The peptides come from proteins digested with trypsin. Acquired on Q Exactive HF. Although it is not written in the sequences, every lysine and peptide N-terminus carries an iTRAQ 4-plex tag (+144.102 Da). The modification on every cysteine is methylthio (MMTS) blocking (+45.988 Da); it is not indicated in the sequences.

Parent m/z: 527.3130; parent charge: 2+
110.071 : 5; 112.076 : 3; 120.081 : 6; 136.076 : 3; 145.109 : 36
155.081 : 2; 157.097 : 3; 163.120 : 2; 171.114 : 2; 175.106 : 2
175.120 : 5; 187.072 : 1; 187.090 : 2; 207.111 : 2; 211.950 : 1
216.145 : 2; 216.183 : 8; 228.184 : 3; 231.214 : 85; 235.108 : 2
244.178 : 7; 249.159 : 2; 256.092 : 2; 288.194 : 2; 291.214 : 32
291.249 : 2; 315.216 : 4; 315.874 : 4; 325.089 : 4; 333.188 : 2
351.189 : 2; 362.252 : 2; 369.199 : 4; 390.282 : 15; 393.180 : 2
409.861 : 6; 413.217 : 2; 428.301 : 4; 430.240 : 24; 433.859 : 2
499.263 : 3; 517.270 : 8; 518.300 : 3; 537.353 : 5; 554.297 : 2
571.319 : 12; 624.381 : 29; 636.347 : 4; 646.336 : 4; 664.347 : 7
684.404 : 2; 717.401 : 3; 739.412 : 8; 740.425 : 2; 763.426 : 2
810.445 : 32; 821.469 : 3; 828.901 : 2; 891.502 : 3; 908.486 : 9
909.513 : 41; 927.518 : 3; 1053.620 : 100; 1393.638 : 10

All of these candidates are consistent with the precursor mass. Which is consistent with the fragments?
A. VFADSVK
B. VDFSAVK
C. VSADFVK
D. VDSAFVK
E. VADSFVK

Candidate E: VADSFVK. Count of matched b and y ions: 6 for A, 6 for B, 8 for C, 8 for D and 12 for E.

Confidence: confident
Peak labels: 120.081 imm. F; 145.109 tag ion; 216.183 a1; 244.178 b1; 291.214 y1; 315.216 b2; 390.282 y2; 430.240 b3; 499.263 b4-H2O; 517.270 b4; 518.300 precursor-H2O++; 537.353 y3; 624.381 y4; 636.347 a5; 646.336 b5-H2O; 664.347 b5; 739.412 y5; 763.426 b6; 810.445 y6; 1053.620 precursor